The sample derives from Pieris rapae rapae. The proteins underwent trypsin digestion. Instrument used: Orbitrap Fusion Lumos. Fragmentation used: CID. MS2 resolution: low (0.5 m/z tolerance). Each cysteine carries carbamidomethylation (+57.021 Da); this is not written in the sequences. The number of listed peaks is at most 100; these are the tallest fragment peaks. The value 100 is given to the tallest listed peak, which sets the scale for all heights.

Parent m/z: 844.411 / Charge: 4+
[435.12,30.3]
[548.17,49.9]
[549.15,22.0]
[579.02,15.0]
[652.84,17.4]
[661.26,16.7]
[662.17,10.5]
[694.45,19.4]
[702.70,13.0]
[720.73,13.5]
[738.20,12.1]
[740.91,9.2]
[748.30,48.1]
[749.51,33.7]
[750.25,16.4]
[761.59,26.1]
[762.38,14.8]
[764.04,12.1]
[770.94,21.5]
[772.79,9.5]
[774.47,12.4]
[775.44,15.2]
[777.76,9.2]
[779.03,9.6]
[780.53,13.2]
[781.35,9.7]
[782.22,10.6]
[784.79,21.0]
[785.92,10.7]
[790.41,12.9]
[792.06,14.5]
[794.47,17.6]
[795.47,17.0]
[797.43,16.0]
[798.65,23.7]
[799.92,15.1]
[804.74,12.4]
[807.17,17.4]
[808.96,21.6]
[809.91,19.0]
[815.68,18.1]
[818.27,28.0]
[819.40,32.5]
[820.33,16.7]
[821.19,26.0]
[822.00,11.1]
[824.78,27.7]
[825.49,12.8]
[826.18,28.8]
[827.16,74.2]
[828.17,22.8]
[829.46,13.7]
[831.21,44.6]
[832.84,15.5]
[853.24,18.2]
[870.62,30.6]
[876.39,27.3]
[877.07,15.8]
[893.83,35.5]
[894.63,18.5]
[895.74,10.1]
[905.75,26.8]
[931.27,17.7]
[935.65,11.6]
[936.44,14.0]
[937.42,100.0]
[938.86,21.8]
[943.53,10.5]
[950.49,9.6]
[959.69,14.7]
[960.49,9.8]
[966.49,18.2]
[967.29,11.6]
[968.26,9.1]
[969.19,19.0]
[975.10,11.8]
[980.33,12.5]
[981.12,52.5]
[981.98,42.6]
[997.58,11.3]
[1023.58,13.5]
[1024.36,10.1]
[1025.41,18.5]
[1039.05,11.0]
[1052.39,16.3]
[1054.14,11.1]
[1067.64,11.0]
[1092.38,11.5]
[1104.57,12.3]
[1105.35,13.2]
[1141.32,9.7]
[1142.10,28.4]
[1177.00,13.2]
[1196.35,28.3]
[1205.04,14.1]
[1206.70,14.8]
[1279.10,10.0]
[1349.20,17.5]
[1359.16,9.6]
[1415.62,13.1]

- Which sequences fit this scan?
  1. LADQCTGLQGFLIFHSFGGGTGSGFASLLMER, probability 99%

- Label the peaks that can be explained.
  435.12	y3
548.17	y4
661.26	y5
748.30	y6
819.40	y7
966.49	y8
1023.58	y9
1025.41	b19²⁺
1054.14	b20²⁺
1104.57	b21²⁺
1205.04	b24²⁺
1092.38	y21²⁺ or y10-H2O
549.15	y4+i
820.33	y7+i

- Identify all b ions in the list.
  b19, b20, b21 and b24.

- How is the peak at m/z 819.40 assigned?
  The identity of the m/z 819.40 peak is y7: the last 7 residues (ASLLMER), charge 1+.